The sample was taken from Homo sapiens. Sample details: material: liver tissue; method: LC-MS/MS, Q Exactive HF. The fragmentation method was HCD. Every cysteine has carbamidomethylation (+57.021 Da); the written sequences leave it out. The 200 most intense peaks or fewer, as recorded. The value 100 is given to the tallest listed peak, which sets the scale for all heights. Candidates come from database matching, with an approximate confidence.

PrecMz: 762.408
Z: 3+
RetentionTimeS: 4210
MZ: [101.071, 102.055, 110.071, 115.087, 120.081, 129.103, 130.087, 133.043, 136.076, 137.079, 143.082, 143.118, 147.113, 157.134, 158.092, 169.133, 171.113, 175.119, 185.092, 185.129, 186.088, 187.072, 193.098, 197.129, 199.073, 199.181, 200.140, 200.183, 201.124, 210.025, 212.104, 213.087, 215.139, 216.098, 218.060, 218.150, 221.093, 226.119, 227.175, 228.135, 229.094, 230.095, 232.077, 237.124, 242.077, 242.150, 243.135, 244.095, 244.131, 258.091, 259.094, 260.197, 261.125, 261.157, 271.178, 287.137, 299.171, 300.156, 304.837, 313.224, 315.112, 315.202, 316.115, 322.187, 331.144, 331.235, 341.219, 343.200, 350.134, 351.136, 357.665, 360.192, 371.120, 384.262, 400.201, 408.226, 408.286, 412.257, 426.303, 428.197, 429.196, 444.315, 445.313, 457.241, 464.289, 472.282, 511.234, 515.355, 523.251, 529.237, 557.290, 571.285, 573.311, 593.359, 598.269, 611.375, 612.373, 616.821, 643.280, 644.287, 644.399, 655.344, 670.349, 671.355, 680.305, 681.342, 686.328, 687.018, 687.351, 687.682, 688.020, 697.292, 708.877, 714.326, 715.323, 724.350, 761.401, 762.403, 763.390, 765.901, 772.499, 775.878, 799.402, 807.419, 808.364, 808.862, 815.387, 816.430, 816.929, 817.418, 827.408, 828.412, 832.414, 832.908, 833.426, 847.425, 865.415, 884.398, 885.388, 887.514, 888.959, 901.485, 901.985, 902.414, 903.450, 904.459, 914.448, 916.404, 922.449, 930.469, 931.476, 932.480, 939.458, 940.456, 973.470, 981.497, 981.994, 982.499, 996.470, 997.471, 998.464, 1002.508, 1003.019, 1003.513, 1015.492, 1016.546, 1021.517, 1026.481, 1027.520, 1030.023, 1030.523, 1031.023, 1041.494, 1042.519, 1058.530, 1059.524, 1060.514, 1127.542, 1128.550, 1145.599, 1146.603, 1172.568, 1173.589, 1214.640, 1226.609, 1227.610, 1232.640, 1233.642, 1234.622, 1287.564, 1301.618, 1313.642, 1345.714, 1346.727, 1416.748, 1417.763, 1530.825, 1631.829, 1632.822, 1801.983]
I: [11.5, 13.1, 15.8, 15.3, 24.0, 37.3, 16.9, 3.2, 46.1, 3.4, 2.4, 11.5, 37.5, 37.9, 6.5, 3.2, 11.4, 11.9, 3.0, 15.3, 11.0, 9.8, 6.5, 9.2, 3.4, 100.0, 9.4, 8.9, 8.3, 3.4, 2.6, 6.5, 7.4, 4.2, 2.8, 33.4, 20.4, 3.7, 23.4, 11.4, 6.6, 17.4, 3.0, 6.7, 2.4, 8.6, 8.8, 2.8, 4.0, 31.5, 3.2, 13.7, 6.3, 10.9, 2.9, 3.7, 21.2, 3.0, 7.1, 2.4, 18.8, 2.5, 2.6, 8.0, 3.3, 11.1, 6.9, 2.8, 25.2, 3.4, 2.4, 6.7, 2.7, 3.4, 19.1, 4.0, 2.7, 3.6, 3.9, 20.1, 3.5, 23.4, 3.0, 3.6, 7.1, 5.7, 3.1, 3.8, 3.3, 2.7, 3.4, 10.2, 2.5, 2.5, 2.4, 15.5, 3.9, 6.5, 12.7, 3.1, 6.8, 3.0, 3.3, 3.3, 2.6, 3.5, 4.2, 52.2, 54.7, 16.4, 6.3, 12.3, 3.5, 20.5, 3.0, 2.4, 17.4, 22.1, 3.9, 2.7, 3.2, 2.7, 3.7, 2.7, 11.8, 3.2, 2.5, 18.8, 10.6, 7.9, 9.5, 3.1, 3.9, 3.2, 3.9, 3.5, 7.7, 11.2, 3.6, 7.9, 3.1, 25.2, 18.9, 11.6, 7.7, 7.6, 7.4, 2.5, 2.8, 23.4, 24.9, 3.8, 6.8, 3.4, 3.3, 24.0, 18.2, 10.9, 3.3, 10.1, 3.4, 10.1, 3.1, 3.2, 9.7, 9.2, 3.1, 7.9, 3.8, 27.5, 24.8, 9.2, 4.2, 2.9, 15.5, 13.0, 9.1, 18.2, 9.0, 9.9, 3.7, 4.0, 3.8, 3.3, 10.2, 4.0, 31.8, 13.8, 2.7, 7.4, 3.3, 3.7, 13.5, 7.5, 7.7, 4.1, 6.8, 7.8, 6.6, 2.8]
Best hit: IIPCGITNALSEEDKEALIAK, probability 99%
Formula: C99H169N25O34S | Monoisotopic mass: 2284.1984 Da | Protein's organism: Homo sapiens | Measured neutral mass: 2284.202 Da
Assignments: 102.06 immonium E, 129.10 y1-H2O, 130.09 y1-NH3, 133.04 immonium C(cam), 147.11 y1, 199.18 a2, 200.14 y2-H2O, 200.18 a2 isotope, 201.12 y2-NH3, 218.15 y2, 227.18 b2, 287.14 internal-TNA, 299.17 internal-NAL, 313.22 y3-H2O, 315.11 internal-PCG, 316.12 internal-PCG isotope, 331.14 internal-CGI, 331.24 y3, 428.20 internal-IPCG, 429.20 internal-IPCG isotope, 444.32 y4, 515.36 y5, 573.31 y10^2, 616.82 y11^2, 644.40 y6, 687.02 y19^3, 687.35 y19^3 isotope, 687.68 y19^3 2nd isotope, 688.02 y19^3 3rd isotope, 708.88 y13^2, 762.40 precursor^3, 765.90 y14^2, 772.50 y7, 807.42 y15-H2O^2, 816.43 y15^2, 816.93 y15^2 isotope, 887.51 y8, 901.49 y17^2, 901.99 y17^2 isotope, 981.50 y18^2, 981.99 y18^2 isotope, 982.50 y18^2 2nd isotope, 1016.55 y9, 1021.52 y19-NH3^2, 1030.02 y19^2, 1030.52 y19^2 isotope, 1031.02 y19^2 2nd isotope, 1145.60 y10, 1146.60 y10 isotope, 1214.64 y11-H2O, 1232.64 y11, 1233.64 y11 isotope, 1345.71 y12, 1346.73 y12 isotope, 1416.75 y13, 1417.76 y13 isotope, 1530.83 y14, 1631.83 y15, 1632.82 y15 isotope, 1801.98 y17